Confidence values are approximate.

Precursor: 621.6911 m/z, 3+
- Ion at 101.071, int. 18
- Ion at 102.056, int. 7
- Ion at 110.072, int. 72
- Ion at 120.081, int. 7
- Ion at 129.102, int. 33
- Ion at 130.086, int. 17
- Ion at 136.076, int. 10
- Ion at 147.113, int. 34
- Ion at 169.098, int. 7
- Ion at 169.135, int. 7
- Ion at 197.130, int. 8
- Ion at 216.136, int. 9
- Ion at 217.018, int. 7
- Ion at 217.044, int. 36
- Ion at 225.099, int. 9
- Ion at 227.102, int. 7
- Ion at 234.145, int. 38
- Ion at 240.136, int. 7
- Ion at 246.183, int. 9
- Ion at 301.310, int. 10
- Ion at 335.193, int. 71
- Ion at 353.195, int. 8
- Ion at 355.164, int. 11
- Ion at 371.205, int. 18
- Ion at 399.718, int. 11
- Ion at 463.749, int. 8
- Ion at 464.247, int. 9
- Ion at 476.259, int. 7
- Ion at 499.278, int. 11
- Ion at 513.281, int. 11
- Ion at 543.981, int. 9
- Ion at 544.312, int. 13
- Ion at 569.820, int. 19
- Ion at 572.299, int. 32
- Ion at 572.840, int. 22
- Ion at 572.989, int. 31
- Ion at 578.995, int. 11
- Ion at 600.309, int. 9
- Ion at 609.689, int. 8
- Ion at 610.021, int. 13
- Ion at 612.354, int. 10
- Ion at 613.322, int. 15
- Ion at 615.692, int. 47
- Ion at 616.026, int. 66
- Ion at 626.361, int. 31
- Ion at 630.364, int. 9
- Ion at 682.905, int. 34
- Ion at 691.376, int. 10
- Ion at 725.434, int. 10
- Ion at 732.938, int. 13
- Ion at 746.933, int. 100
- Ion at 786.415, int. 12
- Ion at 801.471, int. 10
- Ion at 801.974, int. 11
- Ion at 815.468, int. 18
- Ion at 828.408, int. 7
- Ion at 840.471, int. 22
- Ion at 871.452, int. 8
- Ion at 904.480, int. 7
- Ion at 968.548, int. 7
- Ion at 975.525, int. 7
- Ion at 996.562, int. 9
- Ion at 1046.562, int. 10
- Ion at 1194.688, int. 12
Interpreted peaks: y1 (147.113); y2 (234.145); y3 (371.205); y5 (612.354); y6 (725.434); y10 (1194.688); b5^2 (335.193); b6^2 (399.718); b7^2 (463.749); b8^2 (513.281); b9^2 (569.820); b10^2 (626.361); b11^2 (682.905); b12^2 (746.933); b13^2 (815.468); y1-H2O (129.102); y1-NH3 (130.086); y2-H2O (216.136); y3-H2O (353.195); prec-H2O^3 (615.692); prec-NH3^3 (616.026); int HS (225.099); immonium Q (101.071); immonium E (102.056); immonium H (110.072); b7^2 isotope (464.247)
Interpretation: RRQLDEQVLLLQHSK
Conf.: almost certain, 99%
Mods: none
Molecular formula: C80H139N27O24
Theoretical neutral mass: 1862.0486 Da
Mass error: +1.5 ppm
Share of listed intensity explained: 62%
Bond coverage: 10 of 14
Protein: PALM2-AKAP2 fusion protein (Pakap, O54931)
Protein's organism: Mus musculus

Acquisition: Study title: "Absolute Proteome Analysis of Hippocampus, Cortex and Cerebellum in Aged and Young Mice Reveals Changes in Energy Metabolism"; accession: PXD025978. Sample origin: Mus musculus. Conditions of this sample: strain: C57BL/10J; extract: SDS lysate, MED FASP LysC and trypsin digest. Digestion protease: trypsin. MS2 spectra: HCD, acquired on Q Exactive HF.